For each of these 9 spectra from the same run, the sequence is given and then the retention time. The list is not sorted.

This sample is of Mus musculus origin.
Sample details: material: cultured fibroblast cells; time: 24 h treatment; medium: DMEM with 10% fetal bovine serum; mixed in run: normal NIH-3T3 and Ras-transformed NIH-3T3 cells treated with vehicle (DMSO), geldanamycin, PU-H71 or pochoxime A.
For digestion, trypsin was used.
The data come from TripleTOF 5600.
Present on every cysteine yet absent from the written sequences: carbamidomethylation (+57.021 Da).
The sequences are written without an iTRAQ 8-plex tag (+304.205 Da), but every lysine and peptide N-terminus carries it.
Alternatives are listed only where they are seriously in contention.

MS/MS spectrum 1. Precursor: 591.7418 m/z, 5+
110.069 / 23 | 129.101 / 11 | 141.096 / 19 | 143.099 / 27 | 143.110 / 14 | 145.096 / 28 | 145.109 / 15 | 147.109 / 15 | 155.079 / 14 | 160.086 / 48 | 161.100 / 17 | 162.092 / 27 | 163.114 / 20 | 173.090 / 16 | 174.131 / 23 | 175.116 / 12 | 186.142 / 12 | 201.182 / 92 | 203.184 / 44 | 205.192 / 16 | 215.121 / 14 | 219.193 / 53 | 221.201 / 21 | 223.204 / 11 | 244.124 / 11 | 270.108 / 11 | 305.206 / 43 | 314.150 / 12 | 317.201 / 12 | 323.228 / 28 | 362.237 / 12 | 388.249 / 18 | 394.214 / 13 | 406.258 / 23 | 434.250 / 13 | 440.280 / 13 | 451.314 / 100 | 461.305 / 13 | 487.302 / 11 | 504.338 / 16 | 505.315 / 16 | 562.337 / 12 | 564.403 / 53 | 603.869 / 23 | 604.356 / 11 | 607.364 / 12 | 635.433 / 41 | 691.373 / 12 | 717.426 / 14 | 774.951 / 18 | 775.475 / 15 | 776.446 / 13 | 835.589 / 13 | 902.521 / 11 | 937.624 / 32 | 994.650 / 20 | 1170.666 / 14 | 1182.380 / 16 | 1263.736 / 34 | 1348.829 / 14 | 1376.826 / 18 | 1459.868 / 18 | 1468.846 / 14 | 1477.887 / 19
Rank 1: TVKGPDGLTALEATDNQAIK [0.99]
Ions assigned: 451.31 = y1, 564.40 = y2, 635.43 = y3, 406.26 = b1, 937.62 = b3, 994.65 = b4, 603.87 = b6²⁺, 1263.74 = b7, 1376.83 = b8, 1477.89 = b9, 774.95 = b10²⁺, 1459.87 = b9-H2O, 1348.83 = a8, 270.11 = int(GPD)
RT: 32.5 min

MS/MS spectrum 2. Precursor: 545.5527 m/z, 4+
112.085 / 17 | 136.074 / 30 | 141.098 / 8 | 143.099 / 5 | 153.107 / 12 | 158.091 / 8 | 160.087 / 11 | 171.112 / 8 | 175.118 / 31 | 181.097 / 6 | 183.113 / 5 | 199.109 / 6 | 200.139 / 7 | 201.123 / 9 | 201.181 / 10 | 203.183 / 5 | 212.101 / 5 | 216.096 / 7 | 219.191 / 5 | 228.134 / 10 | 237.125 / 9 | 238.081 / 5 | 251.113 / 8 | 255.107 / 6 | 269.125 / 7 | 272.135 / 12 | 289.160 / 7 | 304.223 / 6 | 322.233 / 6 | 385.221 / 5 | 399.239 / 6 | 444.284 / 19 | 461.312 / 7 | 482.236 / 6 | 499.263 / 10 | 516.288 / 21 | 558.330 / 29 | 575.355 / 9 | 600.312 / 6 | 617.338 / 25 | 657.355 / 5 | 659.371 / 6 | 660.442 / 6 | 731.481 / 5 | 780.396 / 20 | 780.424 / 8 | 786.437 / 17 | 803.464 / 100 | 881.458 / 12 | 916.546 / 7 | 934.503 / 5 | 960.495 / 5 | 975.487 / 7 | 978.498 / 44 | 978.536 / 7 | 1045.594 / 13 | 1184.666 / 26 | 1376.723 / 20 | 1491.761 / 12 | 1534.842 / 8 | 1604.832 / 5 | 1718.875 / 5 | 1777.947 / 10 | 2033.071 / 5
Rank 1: RNLDIERPTYTNLNR [0.99]
Ions assigned: 175.12 = y1, 289.16 = y2, 516.29 = y4, 617.34 = y5, 780.40 = y6, 978.50 = y8, 1376.72 = y11, 1491.76 = y12, 1604.83 = y13, 1718.88 = y14, 461.31 = b1, 575.36 = b2, 803.46 = b4, 916.55 = b5, 1045.59 = b6, 1777.95 = b12, 158.09 = y1-NH3, 272.14 = y2-NH3, 385.22 = y3-NH3, 499.26 = y4-NH3, 600.31 = y5-NH3, 960.50 = y8-H2O, 558.33 = b2-NH3, 786.44 = b4-NH3, 1184.67 = b7-NH3, 660.44 = a3, 171.11 = int(PT-CO), 181.10 = int(PT-H2O), 199.11 = int(PT), 200.14 = int(NL-CO), 216.10 = int(TN), 228.13 = int(NL), 112.09 = imm(R-NH3), 136.07 = imm(Y)
RT: 23.3 min

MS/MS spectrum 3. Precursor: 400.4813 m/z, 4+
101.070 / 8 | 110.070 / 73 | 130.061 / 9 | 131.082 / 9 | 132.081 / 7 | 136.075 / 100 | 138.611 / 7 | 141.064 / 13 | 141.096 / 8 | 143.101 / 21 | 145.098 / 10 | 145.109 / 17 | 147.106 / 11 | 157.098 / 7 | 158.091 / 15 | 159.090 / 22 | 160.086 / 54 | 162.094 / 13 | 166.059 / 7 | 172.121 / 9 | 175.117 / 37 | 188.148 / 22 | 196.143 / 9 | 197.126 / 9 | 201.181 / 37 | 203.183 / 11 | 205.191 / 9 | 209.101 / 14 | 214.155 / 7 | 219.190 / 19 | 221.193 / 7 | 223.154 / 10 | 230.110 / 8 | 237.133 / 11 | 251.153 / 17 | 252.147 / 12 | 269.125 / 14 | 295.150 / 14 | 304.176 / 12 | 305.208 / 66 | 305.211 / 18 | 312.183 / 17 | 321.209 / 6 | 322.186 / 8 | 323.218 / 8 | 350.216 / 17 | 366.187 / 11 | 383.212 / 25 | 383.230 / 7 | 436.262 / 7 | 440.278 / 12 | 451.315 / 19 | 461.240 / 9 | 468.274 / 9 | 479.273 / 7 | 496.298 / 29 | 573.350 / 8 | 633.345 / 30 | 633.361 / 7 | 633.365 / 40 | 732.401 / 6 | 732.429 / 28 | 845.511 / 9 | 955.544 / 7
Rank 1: YGTQLVHLAHR [0.99]
Ions assigned: 175.12 = y1, 312.18 = y2, 383.21 = y3, 496.30 = y4, 633.36 = y5, 732.43 = y6, 845.51 = y7, 468.27 = b1, 158.09 = y1-NH3, 295.15 = y2-NH3, 366.19 = y3-NH3, 479.27 = y4-NH3, 440.28 = a1, 322.19 = int(HLA), 350.22 = int(LVH), 101.07 = imm(Q), 110.07 = imm(H), 136.08 = imm(Y), 305.21 = whole tag
RT: 24.6 min

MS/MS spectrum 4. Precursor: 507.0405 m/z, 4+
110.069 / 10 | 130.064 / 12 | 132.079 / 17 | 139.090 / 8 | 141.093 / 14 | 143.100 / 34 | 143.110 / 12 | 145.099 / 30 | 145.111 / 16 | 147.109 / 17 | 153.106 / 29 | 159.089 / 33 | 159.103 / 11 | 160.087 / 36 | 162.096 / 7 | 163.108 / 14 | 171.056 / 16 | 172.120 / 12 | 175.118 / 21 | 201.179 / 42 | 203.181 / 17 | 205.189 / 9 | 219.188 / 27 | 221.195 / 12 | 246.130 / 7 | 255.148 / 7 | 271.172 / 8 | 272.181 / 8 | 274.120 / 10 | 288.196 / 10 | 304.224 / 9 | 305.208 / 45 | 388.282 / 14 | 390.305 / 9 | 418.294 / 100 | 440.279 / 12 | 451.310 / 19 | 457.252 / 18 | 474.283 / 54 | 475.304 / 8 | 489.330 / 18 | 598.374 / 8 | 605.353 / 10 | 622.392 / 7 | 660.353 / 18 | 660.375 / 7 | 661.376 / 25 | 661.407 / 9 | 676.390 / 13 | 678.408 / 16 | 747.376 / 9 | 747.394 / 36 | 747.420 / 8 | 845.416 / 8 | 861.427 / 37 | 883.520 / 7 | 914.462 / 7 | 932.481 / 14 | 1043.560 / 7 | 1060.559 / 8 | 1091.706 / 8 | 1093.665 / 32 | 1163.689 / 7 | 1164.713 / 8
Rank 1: LAGDKANSWWLR [0.99]
Ions assigned: 175.12 = y1, 288.20 = y2, 474.28 = y3, 660.35 = y4, 747.39 = y5, 861.43 = y6, 932.48 = y7, 418.29 = b1, 489.33 = b2, 661.38 = b4, 1093.67 = b5, 1164.71 = b6, 271.17 = y2-NH3, 457.25 = y3-NH3, 914.46 = y7-H2O, 390.31 = a1, 605.35 = int(GDK), 676.39 = int(AGDK), 159.09 = imm(W), 305.21 = whole tag
RT: 36.7 min

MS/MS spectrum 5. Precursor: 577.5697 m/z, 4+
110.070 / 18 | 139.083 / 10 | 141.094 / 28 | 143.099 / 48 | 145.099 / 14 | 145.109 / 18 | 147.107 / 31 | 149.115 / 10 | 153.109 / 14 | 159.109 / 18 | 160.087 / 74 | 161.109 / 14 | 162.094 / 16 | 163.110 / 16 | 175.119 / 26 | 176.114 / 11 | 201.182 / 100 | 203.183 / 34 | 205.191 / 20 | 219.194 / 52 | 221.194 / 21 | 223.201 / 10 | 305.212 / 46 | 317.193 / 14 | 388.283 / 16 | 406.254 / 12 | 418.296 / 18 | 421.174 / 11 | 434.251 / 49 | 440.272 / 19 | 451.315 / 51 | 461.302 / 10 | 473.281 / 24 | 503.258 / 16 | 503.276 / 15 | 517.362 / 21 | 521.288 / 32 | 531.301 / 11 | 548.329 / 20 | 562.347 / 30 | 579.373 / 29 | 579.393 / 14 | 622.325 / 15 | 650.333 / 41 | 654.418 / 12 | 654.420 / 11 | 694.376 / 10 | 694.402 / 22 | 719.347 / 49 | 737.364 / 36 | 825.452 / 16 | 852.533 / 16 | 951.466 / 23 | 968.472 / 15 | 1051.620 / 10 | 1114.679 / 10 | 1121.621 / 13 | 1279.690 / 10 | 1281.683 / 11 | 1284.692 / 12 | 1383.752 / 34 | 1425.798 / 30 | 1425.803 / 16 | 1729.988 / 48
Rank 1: ESESVDKVMDQK [0.99]
Ions assigned: 451.32 = y1, 579.37 = y2, 694.40 = y3, 825.45 = y4, 434.25 = b1, 521.29 = b2, 650.33 = b3, 737.36 = b4, 951.47 = b6, 1383.75 = b7, 562.35 = y2-NH3, 503.28 = b2-H2O, 719.35 = b4-H2O, 406.25 = a1, 622.33 = a3, 305.21 = whole tag
RT: 24.2 min

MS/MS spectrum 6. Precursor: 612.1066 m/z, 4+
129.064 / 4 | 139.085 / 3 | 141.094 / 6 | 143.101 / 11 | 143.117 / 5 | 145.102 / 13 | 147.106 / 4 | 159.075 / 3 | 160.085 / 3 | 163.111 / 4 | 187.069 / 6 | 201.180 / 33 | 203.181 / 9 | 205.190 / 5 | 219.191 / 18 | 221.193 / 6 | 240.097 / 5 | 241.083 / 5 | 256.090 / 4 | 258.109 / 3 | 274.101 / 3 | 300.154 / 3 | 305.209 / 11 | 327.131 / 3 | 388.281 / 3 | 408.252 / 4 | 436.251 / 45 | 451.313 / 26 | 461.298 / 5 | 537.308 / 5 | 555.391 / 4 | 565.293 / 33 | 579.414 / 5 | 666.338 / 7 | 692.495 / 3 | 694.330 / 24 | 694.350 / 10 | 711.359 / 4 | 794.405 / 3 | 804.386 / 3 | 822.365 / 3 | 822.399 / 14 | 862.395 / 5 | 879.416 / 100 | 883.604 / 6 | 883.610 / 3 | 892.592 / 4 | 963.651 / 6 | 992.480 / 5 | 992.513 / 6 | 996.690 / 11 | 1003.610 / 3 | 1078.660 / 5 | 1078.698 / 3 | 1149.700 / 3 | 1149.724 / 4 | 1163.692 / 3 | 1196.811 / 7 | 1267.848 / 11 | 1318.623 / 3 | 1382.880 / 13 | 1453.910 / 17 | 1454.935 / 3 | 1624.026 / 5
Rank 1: MEEQGLADASLLKK [0.99]
Ions assigned: 451.31 = y1, 883.61 = y2, 996.69 = y3, 555.39 = y4²⁺, 1196.81 = y5, 1267.85 = y6, 1382.88 = y7, 1453.91 = y8, 1624.03 = y10, 436.25 = b1, 565.29 = b2, 694.33 = b3, 822.40 = b4, 879.42 = b5, 992.51 = b6, 804.39 = b4-H2O, 862.40 = b5-NH3, 1318.62 = b10-H2O, 408.25 = a1, 537.31 = a2, 666.34 = a3, 159.08 = int(AS), 187.07 = int(AD), 240.10 = int(EQ-H2O), 256.09 = int(DAS-H2O), 258.11 = int(EQ), 274.10 = int(DAS), 300.15 = int(LAD), 305.21 = whole tag
RT: 35.0 min

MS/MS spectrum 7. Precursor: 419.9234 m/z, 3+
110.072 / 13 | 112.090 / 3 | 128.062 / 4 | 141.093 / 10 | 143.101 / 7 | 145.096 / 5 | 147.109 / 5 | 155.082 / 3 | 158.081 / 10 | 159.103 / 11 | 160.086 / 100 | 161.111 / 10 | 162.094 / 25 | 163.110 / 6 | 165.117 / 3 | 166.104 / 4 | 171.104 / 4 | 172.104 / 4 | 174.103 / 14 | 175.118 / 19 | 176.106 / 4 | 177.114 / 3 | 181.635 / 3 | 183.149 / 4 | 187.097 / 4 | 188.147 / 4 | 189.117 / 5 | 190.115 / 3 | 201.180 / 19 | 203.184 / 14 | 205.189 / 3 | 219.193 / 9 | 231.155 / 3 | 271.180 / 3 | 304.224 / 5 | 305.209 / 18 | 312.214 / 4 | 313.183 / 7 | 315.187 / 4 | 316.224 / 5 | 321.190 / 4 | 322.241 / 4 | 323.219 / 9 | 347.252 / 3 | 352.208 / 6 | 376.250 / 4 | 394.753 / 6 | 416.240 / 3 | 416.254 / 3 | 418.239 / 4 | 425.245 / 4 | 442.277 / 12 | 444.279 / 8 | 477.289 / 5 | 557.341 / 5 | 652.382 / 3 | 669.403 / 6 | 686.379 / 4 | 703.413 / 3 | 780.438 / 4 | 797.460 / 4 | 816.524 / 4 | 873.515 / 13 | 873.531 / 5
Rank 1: RQGGLGPIR [0.90]
Ions assigned: 175.12 = y1, 442.28 = y4, 669.40 = y7, 797.46 = y8, 703.41 = b4, 352.21 = b4²⁺, 873.52 = b6, 271.18 = y2-NH3, 425.25 = y4-NH3, 652.38 = y7-NH3, 780.44 = y8-NH3, 315.19 = b3-NH3²⁺, 686.38 = b4-NH3, 305.21 = whole tag
RT: 12.7 min

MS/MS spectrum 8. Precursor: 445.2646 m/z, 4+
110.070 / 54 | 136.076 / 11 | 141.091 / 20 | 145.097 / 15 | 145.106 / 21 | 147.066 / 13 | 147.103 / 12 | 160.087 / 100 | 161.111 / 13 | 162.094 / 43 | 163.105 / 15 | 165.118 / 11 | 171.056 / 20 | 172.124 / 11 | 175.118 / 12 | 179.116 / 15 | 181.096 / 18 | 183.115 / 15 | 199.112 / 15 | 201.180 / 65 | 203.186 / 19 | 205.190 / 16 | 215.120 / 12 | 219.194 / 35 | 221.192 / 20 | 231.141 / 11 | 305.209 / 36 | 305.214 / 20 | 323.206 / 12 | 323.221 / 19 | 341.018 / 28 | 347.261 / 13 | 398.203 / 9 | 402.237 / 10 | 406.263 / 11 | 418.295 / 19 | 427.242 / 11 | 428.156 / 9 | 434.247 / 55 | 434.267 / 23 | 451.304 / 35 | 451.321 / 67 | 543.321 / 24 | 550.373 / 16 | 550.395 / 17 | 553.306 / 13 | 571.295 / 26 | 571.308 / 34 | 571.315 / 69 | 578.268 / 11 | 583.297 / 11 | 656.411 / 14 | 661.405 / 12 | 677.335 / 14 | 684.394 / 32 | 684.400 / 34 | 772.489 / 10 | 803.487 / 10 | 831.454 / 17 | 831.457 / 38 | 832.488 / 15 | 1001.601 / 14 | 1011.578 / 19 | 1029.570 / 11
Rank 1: EHLFPTAQVK [0.99]
Ions assigned: 451.32 = y1, 550.40 = y2, 571.32 = b2, 684.40 = b3, 831.46 = b4, 1029.57 = b6, 553.31 = b2-H2O, 406.26 = a1, 543.32 = a2, 656.41 = a3, 398.20 = int(PTAQ), 110.07 = imm(H), 305.21 = whole tag
RT: 27.1 min

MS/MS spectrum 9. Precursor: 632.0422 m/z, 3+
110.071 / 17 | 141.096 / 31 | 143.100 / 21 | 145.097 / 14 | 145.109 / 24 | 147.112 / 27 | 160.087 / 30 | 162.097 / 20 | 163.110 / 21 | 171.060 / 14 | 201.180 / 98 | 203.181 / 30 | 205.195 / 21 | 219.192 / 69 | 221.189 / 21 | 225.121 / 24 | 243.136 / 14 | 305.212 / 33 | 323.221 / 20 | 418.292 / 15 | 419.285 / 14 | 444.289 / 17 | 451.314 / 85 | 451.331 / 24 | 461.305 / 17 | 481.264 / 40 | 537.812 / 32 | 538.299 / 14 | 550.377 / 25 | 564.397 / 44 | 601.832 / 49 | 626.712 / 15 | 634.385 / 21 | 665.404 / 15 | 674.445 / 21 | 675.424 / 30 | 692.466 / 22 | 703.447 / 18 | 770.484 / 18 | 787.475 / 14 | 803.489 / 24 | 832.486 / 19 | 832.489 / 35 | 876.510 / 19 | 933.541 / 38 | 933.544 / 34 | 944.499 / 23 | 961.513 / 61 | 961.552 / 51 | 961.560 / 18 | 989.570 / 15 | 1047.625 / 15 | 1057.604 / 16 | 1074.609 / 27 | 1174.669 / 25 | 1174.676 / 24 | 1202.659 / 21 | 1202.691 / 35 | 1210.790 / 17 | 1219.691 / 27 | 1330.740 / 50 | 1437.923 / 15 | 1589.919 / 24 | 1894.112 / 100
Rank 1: RLEEELQQLK [0.99]
Ions assigned: 451.31 = y1, 564.40 = y2, 692.47 = y3, 461.31 = b1, 703.45 = b3, 832.49 = b4, 961.51 = b5, 481.26 = b5²⁺, 1074.61 = b6, 537.81 = b6²⁺, 1202.66 = b7, 601.83 = b7²⁺, 1330.74 = b8, 674.45 = y3-H2O, 675.42 = y3-NH3, 803.49 = y4-NH3, 1174.67 = y7-NH3, 944.50 = b5-NH3, 1057.60 = b6-NH3, 1894.11 = parent, 305.21 = whole tag
RT: 37.0 min